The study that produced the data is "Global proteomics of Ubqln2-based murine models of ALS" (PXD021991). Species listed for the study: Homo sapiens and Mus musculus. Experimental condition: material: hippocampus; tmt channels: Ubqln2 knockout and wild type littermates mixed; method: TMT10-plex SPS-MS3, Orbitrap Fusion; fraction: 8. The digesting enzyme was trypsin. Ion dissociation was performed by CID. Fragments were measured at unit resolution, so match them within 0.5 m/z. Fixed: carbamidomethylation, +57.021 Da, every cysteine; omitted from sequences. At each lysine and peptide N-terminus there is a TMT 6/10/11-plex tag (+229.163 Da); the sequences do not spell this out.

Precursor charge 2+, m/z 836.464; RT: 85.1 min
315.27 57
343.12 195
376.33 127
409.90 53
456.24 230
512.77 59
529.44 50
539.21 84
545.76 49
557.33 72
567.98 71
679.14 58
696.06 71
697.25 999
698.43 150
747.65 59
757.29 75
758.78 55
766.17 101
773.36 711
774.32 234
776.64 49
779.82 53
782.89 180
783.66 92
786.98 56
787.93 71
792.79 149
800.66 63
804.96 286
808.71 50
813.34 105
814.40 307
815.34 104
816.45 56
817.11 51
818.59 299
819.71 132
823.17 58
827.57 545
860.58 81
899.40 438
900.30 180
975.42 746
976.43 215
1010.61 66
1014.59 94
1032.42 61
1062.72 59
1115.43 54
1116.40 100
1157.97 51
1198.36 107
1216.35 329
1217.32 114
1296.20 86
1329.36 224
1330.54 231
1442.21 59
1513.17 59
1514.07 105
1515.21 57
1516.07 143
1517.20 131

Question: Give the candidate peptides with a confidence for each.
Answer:
* LITTDSDGTYK - firm, 99%

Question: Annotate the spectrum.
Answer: 697.25 is y_4 | 975.42 is b_7 | 773.36 is b_5 | 827.57 is precursor-H2O++ | 899.40 is y_6 | 1216.35 is y_9 | 774.32 is b_5 isotope | 456.24 is b_2 | 976.43 is b_7 isotope | 343.12 is b_1 | 900.30 is y_6 isotope | 698.43 is y_4 isotope | 376.33 is y_1 | 1217.32 is y_9 isotope | 1014.59 is y_7 or b_8-H2O | 539.21 is y_2 | 557.33 is b_3 | 1032.42 is b_8 | 315.27 is a_1 | 529.44 is a_3

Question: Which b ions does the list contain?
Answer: b1, b2, b3, b5, b7 and b8.

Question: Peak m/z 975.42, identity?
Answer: m/z 975.42 = b_7; the first 7 residues (LITTDSD), charge 1+.

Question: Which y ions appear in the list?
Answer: y1, y2, y4, y6 and y9.